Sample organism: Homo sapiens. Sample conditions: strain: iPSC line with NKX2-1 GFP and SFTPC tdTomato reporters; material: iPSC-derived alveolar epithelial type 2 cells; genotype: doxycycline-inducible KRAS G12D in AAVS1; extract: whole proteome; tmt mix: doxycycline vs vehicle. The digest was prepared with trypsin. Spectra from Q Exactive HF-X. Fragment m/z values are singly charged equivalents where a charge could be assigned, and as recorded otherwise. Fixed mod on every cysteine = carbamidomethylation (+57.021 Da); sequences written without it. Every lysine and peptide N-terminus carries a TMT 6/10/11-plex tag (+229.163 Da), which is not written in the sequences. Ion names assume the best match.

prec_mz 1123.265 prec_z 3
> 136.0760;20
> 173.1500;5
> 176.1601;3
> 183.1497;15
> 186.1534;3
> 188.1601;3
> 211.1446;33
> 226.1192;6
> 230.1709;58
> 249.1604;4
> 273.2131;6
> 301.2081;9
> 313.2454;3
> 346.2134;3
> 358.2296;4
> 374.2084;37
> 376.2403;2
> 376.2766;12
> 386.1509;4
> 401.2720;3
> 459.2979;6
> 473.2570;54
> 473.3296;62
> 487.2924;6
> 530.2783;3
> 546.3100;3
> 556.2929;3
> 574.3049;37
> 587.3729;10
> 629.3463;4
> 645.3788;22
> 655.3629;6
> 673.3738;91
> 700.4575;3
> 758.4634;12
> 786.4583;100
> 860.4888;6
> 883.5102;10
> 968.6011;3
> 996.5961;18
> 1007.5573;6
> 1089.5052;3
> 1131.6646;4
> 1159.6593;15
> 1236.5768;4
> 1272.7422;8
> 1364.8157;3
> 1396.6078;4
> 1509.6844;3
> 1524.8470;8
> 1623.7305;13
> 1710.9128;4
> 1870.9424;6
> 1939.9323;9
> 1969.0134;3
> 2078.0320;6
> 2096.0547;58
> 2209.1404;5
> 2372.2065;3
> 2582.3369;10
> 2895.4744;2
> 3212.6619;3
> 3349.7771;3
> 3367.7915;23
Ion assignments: {"y1": 376.2766, "y2": 473.3296, "y3": 587.3729, "y4": 700.4575, "y5": 860.4888, "y6": 1007.5573, "y7": 1364.8157, "y8": 1524.8470, "y10": 1710.9128, "y11": 1870.9424, "y13": 2096.0547, "y14": 2209.1404, "y15": 2372.2065, "y17": 2582.3369, "b1": 301.2081, "b2": 358.2296, "b3": 473.2570, "b4": 574.3049, "b5": 673.3738, "b6": 786.4583, "b7": 883.5102, "b8": 996.5961, "b9": 1159.6593, "b10": 1272.7422, "b21": 2895.4744, "y13-H2O": 2078.0320, "b4-H2O": 556.2929, "b5-H2O": 655.3629, "a1": 273.2131, "a4": 546.3100, "a5": 645.3788, "a6": 758.4634, "a8": 968.6011, "a9": 1131.6646, "parent": 3367.7915, "int IP-CO": 183.1497, "int IP": 211.1446, "int PQ": 226.1192, "int PLY": 374.2084, "int PQC": 386.1509, "int IPLY": 487.2924, "imm Y": 136.0760, "cleaved tag": 230.1709}
Proposed peptides:
#1 AGDTVIPLYIPQCGECKFCLNPK (0.99)
PTMs: only the fixed ones; Intensity explained: 90%; Backbone bonds with an ion: 20 of 22; Protein's organism: Homo sapiens; Stretches of unproven order: P11-Q12, G14-E15